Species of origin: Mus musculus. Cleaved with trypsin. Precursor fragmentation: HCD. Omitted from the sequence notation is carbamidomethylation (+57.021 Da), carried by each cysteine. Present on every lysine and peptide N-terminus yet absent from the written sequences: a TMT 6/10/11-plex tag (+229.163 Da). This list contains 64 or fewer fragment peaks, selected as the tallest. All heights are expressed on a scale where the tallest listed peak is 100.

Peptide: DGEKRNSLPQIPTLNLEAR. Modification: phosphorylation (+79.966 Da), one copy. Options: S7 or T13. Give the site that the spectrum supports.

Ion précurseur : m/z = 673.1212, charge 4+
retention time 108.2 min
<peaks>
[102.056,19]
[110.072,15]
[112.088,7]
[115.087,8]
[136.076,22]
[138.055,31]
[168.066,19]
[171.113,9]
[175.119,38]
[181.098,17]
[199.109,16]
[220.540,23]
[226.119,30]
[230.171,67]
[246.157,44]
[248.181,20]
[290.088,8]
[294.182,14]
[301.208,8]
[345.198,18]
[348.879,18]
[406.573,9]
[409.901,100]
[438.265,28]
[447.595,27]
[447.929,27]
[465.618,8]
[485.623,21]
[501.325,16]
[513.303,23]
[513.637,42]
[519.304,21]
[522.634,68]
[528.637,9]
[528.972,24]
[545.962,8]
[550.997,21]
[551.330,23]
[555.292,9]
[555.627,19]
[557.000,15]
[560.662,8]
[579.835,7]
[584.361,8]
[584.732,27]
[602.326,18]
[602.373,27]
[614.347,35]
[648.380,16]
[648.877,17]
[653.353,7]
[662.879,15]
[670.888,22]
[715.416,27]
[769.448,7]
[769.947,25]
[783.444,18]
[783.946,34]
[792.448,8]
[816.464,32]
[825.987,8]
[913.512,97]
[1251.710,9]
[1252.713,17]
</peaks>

Assigned site S7: DGEKRNS(ph)LPQIPTLNLEAR. The ions y7 at 816.464, y8 at 913.512 and y11 at 1251.710 fit S7 and not T13.

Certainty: 99%
Assignments:
mz,ion
175.12,y1
246.16,y2
602.33,y5
715.42,y6
816.46,y7
913.51,y8
1251.71,y11
345.20,b1
348.88,b5^3
579.84,b6^2
555.29,b10^3
614.35,b7-98^2
670.89,b8-98^2
783.44,b10-98^2
102.06,Imm-E
112.09,Imm-R-17
230.17,tag ion
783.95,b10-98^2 M+1